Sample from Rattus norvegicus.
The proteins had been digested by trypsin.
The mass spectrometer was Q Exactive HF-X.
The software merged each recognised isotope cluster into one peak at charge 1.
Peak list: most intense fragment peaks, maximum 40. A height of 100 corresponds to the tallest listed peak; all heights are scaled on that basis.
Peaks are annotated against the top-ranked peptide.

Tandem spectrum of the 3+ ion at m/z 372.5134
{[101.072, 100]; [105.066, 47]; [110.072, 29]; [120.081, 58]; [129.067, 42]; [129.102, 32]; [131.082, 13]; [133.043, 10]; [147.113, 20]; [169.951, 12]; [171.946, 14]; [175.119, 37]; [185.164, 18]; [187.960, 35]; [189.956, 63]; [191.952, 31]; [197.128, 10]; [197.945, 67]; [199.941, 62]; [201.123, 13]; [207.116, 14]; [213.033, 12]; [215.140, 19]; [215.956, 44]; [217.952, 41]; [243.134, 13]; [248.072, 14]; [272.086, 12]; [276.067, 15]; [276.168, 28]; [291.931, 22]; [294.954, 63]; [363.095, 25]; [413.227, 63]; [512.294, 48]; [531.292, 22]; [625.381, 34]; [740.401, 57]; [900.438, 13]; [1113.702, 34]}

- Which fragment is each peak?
  101.072: a2, 413.227: y3, 740.401: y6, 512.294: y4, 129.067: b2, 175.119: y1, 625.381: y5, 110.072: imm H, 276.168: y2, 363.095: int SC[Carbamidomethyl]D, 207.116: y3(2+), 900.438: y7, 133.043: imm C(cam)

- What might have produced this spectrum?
  GASC[Carbamidomethyl]DLVHTR
Confidence in the match: 0.99

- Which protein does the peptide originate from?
  Progranulin (Grn, P23785), residues 167 to 176.

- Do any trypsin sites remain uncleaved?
  No.

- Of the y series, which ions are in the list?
  y1, y2, y3, y4, y5, y6 and y7.

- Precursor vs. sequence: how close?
  The error is -0.5 ppm relative to the theoretical m/z of 372.5136.